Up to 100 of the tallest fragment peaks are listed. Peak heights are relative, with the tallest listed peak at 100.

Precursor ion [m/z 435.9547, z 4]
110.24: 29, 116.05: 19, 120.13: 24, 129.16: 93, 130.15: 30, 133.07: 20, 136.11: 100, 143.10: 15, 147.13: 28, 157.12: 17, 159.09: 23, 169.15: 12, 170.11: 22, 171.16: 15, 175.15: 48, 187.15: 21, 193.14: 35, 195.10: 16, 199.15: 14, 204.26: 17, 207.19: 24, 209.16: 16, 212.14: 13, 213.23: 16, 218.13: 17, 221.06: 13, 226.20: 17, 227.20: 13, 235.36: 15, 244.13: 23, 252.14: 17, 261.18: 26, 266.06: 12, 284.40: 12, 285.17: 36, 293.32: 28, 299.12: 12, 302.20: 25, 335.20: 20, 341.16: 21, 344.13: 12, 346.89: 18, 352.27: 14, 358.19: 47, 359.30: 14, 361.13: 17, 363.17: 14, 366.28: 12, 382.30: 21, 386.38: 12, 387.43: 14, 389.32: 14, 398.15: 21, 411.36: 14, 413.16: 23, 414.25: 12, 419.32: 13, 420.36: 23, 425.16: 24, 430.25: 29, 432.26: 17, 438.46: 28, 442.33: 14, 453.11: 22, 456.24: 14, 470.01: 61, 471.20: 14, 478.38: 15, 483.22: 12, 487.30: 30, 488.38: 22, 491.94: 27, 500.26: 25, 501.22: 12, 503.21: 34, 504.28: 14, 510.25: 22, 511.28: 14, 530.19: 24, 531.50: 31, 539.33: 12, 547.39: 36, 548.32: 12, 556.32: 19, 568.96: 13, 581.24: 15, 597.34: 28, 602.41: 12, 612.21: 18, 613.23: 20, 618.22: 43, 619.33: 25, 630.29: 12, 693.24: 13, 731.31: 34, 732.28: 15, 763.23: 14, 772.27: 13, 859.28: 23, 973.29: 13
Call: RQQGC[+57.0215]EGGHLDAAWR
Reliability: high
Also possible: none
Modifications: carbamidomethylation on C5 | Elemental formula: C71H109N27O23S | Precursor mass error: -0.8 ppm | Bond coverage: 10 of 14 | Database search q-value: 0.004 | Neutral mass: 1739.790 Da
What each peak is: 129.16 is a1 | 159.09 is W immonium | 175.15 is y1 | 207.19 is b3++ | 285.17 is b2 | 344.13 is y2-NH3 | 361.13 is y2 | 413.16 is b3 | 432.26 is y3 | 491.94 is y9++ | 503.21 is y4 | 504.28 is y4 13C | 547.39 is y10-H2O++ | 556.32 is y10++ | 612.21 is b5-H2O | 613.23 is b5-NH3 | 618.22 is y5 | 630.29 is b5 | 731.31 is y6 | 732.28 is y6 13C

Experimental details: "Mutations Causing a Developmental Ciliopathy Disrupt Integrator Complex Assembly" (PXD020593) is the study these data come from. Species listed for the study: Drosophila melanogaster and Homo sapiens. The proteins underwent trypsin digestion. Analysis was carried out on Orbitrap Fusion. The fragment scans are low resolution (about ±0.5 m/z).